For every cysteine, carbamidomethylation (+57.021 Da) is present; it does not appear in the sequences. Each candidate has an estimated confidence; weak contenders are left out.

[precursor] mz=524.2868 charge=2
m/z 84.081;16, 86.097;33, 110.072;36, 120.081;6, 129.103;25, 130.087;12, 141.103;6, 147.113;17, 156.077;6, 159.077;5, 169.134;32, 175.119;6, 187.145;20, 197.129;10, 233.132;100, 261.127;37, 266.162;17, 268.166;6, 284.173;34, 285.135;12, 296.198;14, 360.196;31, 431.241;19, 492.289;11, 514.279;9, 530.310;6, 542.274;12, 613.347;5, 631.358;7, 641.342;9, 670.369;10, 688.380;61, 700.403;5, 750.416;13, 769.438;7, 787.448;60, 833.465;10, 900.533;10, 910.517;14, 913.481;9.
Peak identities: none
Best match: not identified
Neutral mass: 1046.559 Da

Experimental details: Organism: Borreliella burgdorferi. Sample details: run type: fraction series; strain: B31-5A4; extract: total proteome, high pH reversed-phase fractionation; fraction: fraction 1.